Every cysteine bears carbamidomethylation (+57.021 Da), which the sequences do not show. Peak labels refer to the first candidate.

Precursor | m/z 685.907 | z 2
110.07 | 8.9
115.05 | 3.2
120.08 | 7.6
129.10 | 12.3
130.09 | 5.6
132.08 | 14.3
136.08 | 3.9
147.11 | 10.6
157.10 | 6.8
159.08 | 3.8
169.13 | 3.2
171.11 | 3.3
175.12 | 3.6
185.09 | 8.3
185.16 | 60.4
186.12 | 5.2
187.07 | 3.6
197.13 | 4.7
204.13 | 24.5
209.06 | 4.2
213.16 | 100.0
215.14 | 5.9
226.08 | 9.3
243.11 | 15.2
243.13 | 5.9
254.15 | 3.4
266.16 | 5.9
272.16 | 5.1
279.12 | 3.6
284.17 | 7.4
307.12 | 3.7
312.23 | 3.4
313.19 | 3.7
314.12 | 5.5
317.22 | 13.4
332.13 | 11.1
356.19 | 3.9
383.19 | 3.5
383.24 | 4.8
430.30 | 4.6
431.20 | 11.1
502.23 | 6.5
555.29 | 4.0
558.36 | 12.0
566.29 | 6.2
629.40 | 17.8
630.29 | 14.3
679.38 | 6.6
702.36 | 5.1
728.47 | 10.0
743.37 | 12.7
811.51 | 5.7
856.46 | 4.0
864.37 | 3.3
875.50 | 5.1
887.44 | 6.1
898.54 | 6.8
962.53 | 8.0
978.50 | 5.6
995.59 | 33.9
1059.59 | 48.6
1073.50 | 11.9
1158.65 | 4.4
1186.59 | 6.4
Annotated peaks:
m/z 147.11: y1 +K
m/z 204.13: y2 +G
m/z 317.22: y3 +I
m/z 430.30: y4 +I
m/z 558.36: y6 +GA
m/z 629.40: y7 +A
m/z 728.47: y8 +V
m/z 875.50: y9 +M[+15.9949]
m/z 962.53: y10 +S
m/z 1059.59: y11 +P
m/z 1158.65: y12 +V
m/z 213.16: b2 +VL
m/z 312.23: b3 +V
m/z 129.10: y1-H2O
m/z 130.09: y1-NH3
m/z 186.12: y2-H2O
m/z 811.51: y9-CH4SO
m/z 898.54: y10-CH4SO
m/z 995.59: y11-CH4SO
m/z 185.16: a2
m/z 157.10: PS-CO internal
m/z 169.13: VP-CO internal
m/z 171.11: VA internal
m/z 185.09: PS internal
m/z 197.13: VP internal
m/z 313.19: AGAI internal
m/z 314.12: PSM[+15.9949]-H2O internal
m/z 332.13: PSM[+15.9949] internal
m/z 431.20: VPSM[+15.9949] internal
m/z 502.23: PSM[+15.9949]VA internal
Peptide matches: {"VLVPSM[+15.9949]VAGAIIGK": 0.99}
Mods: oxidation on M6; Molecular formula: C62H111N15O17S; Theoretical neutral mass: 1369.8003 Da; Matched intensity: 68%; Cleavages seen: 11 of 13; Precursor neutral mass: 1369.799 Da

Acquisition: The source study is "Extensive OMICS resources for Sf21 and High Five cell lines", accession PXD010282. The study covers Spodoptera frugiperda and Trichoplusia ni. enzyme=trypsin. Charge deconvolution was applied to those fragments whose charge was readable.